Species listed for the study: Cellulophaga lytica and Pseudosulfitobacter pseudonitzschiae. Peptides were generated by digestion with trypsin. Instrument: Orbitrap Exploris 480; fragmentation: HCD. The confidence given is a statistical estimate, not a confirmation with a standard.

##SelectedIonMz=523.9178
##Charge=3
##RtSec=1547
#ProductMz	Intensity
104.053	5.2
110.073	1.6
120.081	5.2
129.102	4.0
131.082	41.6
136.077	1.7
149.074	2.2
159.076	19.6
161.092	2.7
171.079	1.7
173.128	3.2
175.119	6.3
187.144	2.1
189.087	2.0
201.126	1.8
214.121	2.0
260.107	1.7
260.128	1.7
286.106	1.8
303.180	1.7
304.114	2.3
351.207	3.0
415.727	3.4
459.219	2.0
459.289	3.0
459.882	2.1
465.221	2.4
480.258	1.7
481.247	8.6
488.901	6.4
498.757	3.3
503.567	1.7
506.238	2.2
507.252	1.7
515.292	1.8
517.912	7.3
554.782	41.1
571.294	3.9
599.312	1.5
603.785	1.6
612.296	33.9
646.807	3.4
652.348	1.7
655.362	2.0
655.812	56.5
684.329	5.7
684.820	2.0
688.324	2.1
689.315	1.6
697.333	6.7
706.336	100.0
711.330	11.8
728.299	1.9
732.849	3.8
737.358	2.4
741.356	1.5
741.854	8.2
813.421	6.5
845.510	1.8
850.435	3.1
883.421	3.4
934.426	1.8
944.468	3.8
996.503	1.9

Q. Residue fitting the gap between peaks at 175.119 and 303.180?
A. Between the peaks lies a gap of 128.061, matching glutamine (Q), for which the residue mass is 128.059.

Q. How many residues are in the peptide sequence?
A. 13 amino acid residues.

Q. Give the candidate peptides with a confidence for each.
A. SATSDFMEIERQR
Estimated confidence: 99%

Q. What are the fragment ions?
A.
* 706.336 = y11++
* 655.812 = y10++
* 131.082 = a2
* 554.782 = y8++
* 612.296 = y9++
* 159.076 = b2
* 481.247 = y7++
* 741.854 = y12++
* 517.912 = precursor-H2O+++
* 697.333 = y11-H2O++
* 813.421 = y6-NH3
* 175.119 = y1
* 104.053 = imm(M)
* 120.081 = imm(F)
* 571.294 = y4-NH3
* 732.849 = y12-H2O++
* 944.468 = y7-NH3
* 415.727 = y6++
* 646.807 = y10-H2O++
* 351.207 = y5++
* 161.092 = internal-TS-CO
* 304.114 = internal-TSD
* 189.087 = internal-TS
* 286.106 = internal-TSD-H2O
* 303.180 = y2
* 689.315 = b12-H2O++
* 603.785 = y9-NH3++

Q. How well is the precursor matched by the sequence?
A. Computed m/z 523.9157, giving +4.0 ppm error.

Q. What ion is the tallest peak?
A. m/z 706.336 represents y11++, namely the last 11 residues (TSDFMEIERQR), charge 2+.

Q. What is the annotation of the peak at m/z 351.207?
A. m/z 351.207 is assigned as y5++, that is, the last 5 residues (IERQR), charge 2+.

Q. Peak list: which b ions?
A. b2.